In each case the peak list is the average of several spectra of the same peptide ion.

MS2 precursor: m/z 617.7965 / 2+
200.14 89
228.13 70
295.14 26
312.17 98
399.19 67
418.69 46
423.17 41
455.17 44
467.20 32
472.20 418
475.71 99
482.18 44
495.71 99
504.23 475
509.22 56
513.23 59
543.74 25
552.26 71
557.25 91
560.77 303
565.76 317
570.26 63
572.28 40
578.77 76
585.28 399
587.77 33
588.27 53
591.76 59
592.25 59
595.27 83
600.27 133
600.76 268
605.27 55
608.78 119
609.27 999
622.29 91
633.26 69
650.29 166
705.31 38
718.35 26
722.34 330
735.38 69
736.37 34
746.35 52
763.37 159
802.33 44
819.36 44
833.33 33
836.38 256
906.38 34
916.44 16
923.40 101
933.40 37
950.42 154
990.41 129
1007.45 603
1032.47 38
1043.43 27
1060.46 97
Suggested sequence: NLGNNHIC[Carbamidomethyl]HR
Conf.: 99%
Mods: carbamidomethylation on C8
Elemental formula: C49H79N21O15S
Share of listed intensity explained: 79%
Labelled peaks:
200.14 89 a2
228.13 70 b2
295.14 26 y2-NH3
312.17 98 y2
399.19 67 b4
418.69 46 y6^2+
423.17 41 internal GNNH
455.17 44 y3-NH3
467.20 32 y7-NH3^2+
472.20 418 y3
475.71 99 y7^2+
482.18 44 n/a
495.71 99 y8-NH3^2+
504.23 475 y8^2+
509.22 56 n/a
513.23 59 b5
543.74 25 n/a
552.26 71 y9-NH3^2+
557.25 91 n/a
560.77 303 y9^2+
565.76 317 n/a
570.26 63 n/a
572.28 40 n/a
578.77 76 n/a
585.28 399 y4
587.77 33 n/a
588.27 53 n/a
591.76 59 n/a
592.25 59 n/a
595.27 83 n/a
600.27 133 n/a
600.76 268 n/a
605.27 55 n/a
608.78 119 p-H2O^2+
609.27 999 p-NH3^2+
622.29 91 a6
633.26 69 b6-NH3
650.29 166 b6
705.31 38 y5-NH3
718.35 26 n/a
722.34 330 y5
735.38 69 a7
736.37 34 a7 iso1
746.35 52 b7-NH3
763.37 159 b7
802.33 44 n/a
819.36 44 y6-NH3
833.33 33 n/a
836.38 256 y6
906.38 34 b8-NH3
916.44 16 n/a
923.40 101 b8
933.40 37 y7-NH3
950.42 154 y7
990.41 129 y8-NH3
1007.45 603 y8
1032.47 38 a9
1043.43 27 b9-NH3
1060.46 97 b9

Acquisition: The sample was prepared from Zea mays. The spectra were recorded with CID fragmentation.